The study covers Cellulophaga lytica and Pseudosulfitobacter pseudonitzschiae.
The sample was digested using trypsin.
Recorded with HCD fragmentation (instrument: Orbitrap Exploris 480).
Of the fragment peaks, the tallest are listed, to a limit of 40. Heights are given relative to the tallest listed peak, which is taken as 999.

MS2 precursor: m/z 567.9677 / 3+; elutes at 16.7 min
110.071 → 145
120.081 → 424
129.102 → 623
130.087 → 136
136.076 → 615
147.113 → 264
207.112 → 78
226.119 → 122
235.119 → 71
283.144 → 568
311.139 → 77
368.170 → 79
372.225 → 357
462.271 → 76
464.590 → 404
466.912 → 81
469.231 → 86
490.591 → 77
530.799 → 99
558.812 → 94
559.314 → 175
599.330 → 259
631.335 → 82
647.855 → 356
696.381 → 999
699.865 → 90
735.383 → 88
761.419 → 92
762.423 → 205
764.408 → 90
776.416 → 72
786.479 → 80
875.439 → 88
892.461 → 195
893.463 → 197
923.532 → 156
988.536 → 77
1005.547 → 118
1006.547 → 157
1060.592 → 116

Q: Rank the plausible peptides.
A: FYPPHHHEIINGLK [0.99]

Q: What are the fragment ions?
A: 147.113 y1, 786.479 y7, 923.532 y8, 462.271 y8++, 1060.592 y9, 530.799 y9++, 599.330 y10++, 647.855 y11++, 696.381 y12++, 464.590 y12+++, 311.139 b2, 129.102 y1-H2O, 130.087 y1-NH3, 283.144 a2, 235.119 internal PH, 469.231 internal PPHH, 110.071 H immonium, 120.081 F immonium, 136.076 Y immonium